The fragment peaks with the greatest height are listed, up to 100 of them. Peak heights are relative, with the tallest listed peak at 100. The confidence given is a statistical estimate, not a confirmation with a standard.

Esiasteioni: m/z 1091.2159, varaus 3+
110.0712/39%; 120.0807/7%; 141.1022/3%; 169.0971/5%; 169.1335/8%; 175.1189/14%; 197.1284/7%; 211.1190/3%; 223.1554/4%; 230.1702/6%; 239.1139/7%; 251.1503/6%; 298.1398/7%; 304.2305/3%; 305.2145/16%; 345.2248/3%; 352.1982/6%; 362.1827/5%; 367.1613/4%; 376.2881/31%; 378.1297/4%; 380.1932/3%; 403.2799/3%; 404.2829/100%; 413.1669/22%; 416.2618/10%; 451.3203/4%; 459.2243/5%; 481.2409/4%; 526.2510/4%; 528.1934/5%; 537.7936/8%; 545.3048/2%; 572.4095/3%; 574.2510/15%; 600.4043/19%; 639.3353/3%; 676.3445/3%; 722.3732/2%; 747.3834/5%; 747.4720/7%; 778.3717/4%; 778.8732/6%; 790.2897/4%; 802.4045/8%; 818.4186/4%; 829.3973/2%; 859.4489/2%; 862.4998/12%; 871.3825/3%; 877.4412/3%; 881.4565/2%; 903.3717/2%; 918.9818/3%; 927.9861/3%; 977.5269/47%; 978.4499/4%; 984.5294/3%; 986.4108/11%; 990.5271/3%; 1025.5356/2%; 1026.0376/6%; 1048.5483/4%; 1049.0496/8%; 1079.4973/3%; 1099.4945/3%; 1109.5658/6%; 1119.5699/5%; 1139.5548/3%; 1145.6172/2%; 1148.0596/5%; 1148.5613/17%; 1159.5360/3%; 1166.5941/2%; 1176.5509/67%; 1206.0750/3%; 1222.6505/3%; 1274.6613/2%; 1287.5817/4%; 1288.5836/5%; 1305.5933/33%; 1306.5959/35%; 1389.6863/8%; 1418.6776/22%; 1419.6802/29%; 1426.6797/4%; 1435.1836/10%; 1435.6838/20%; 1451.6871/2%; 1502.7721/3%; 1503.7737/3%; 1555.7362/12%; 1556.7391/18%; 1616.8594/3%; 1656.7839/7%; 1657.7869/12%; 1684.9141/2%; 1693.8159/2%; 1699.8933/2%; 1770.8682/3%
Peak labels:
404.2829  b1
1176.5509  y11
977.5269  b6
110.0712  Imm-H
1306.5959  y12 M+1
1305.5933  y12
376.2881  a1
1419.6802  b23-H2O++
1418.6776  y13
413.1669  internal DPAE
600.4043  b3
1556.7391  y14 M+1
305.2145  intact tag
574.2510  internal PVFDD
175.1189  y1
1657.7869  y15 M+1
1555.7362  y14
862.4998  b5
416.2618  y4
1389.6863  b10
1049.0496  b16++ M+1
169.1335  internal PV-CO
1656.7839  y15
120.0807  Imm-F
197.1284  internal PV
239.1139  internal TH
747.4720  b4
298.1398  internal PAE
352.1982  internal LTH
778.8732  y14++ M+1
251.1503  internal HL
1148.0596  y21++
459.2243  internal PVFD
362.1827  internal HLE-H2O
1288.5836  y12-H2O M+1
169.0971  internal PA
747.3834  y7
1287.5817  y12-H2O
526.2510  internal PAEDL
818.4186  y8
378.1297  internal FDD
978.4499  y9
778.3717  y14++
223.1554  internal HL-CO
1048.5483  b16++
481.2409  internal THLE
380.1932  internal HLE
1503.7737  b11 M+1
1079.4973  y10
676.3445  y6
1502.7721  b11
1139.5548  y21-NH3++
141.1022  internal PA-CO
211.1190  internal TH-CO
572.4095  a3
639.3353  internal PAEDLL
345.2248  y3
545.3048  y5
1145.6172  b8
1274.6613  b9
Peptide call: [TMTpro]-VPVFDDPAEDLLTHLEPTC[Carbamidomethyl]AAMEAAVR
Chance of being right: 0.99
PTMs: a TMTpro tag on the N-terminus and carbamidomethylation on C19 | Molecular formula: C137[13C]7H228N34[15N]2O46S2 | Calculated monoisotopic mass: 3270.6225 Da | Mass error: +1.0 ppm | Backbone bonds with an ion: 23 of 26 | Order not shown by the fragments: P2-V3, P7-A8, A25-V26

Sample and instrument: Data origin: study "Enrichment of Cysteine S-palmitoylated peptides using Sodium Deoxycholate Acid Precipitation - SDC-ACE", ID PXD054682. Species listed for the study: Acyrthosiphon pisum and Mus musculus. The protease used was trypsin. Fragmentation was carried out by HCD.